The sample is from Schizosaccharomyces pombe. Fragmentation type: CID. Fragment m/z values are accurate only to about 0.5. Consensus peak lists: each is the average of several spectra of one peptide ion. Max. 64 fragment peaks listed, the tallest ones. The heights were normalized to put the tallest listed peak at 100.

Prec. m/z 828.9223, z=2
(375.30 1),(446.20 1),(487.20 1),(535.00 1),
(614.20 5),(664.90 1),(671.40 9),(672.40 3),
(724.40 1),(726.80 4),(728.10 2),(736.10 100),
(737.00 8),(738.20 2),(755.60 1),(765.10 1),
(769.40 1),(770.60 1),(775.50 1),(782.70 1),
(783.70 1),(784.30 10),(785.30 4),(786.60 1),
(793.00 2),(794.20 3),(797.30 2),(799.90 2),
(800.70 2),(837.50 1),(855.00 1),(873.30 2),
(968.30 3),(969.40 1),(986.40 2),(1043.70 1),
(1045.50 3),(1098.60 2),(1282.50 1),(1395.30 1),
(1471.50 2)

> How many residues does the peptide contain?
Length: 16 residues.

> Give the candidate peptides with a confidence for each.
SVPC[Carbamidomethyl]DNSILGPAALSR (0.99)

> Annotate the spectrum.
| m/z | ion |
|---|---|
| 614.20 | y6 |
| 671.40 | y7 |
| 784.30 | y8 |
| 736.10 | y14 2+ |
| 986.40 | b9 |
| 726.80 | y14-H2O 2+ |
| 968.30 | b9-H2O |
| 672.40 | y7 13C |

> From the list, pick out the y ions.
y6, y7, y8 and y14.

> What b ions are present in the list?
b9.

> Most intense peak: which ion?
m/z 736.10, ion y14 2+, the last 14 residues (PCDNSILGPAALSR), charge 2+.